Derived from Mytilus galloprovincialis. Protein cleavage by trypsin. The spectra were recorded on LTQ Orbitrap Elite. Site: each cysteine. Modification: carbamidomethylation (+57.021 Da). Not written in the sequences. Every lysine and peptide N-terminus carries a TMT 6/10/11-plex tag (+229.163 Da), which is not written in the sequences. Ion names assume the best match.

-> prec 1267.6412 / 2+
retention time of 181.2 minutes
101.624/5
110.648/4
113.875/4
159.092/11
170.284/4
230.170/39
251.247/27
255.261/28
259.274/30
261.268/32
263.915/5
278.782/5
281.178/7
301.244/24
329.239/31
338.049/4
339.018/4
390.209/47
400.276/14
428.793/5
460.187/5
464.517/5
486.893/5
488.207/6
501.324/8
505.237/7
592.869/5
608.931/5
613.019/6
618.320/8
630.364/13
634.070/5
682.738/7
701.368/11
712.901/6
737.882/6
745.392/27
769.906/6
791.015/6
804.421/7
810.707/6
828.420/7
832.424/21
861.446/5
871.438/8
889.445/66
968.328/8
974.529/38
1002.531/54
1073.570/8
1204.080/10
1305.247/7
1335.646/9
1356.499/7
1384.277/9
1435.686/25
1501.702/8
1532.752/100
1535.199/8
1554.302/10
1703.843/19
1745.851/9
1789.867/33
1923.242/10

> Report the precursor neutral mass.
Applying (m/z − 1.00728) × 2 yields 2533.268 Da.

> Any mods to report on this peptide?
Modifications to report: none.

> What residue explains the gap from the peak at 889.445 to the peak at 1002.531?
The separation is 113.086, consistent with leucine or isoleucine (L/I) at residue mass 113.084.

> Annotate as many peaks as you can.
y(4) 390.209, y(5) +D 505.237, y(6) +I 618.320, y(10) 1073.570, y(13) +TCT 1435.686, y(14) +P 1532.752, b(1) +V 329.239, b(2) +A 400.276, b(3) +T 501.324, b(4) +E 630.364, b(5) +D 745.392, b(6) +S 832.424, b(7) +G 889.445, b(8) +I 1002.531, y(5)-NH3 488.207, b(7)-H2O 871.438, a(1) 301.244, a(7) 861.446, a(8) 974.529, int. PTCT 460.187, imm(W) 159.092, tag ion 230.170

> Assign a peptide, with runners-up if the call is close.
1) VATEDSGIPTCTVGLWIDAGSR | secure, 99%